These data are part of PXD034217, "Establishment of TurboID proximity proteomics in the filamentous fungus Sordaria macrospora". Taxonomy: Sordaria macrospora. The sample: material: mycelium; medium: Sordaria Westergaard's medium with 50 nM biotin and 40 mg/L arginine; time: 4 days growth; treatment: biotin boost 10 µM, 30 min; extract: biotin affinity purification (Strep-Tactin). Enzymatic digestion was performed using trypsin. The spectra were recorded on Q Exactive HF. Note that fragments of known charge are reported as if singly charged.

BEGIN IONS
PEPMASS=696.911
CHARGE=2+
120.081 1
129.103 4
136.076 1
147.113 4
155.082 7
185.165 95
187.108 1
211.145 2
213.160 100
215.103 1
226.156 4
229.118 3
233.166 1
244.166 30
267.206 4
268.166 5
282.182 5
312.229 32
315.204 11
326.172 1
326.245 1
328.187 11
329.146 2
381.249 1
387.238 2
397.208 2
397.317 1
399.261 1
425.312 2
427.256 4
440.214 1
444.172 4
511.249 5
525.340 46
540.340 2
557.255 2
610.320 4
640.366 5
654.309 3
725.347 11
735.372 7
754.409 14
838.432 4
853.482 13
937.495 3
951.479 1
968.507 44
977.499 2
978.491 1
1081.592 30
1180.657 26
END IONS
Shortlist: {"VIVIDVNDPLAPK": 0.99}
Modified residues: none | Elemental formula: C64H109N15O19 | Calculated monoisotopic mass: 1391.8024 Da | Share of listed intensity explained: 88% | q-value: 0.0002 | From protein: Inorganic pyrophosphatase (SMACR_00229, A0A8S9A903) | Residues: 247-259 | Neutral mass: 1391.807 Da
Peaks accounted for:
129.10  y1-H2O
147.11  y1
185.17  a2
187.11  internal DV-CO
211.15  internal PL
213.16  b2
215.10  internal DV
226.16  y2-H2O
229.12  internal ID
244.17  y2
282.18  internal PLA
312.23  b3
315.20  y3
326.17  internal DPL
326.25  internal IVI
328.19  internal VID
329.15  internal DVN
397.21  internal DPLA
397.32  a4
425.31  b4
427.26  internal VIDV
440.21  internal NDPL
444.17  internal DVND
525.34  y5
540.34  b5
640.37  y6
754.41  y7
853.48  y8
951.48  y9-NH3
968.51  y9
1081.59  y10
1180.66  y11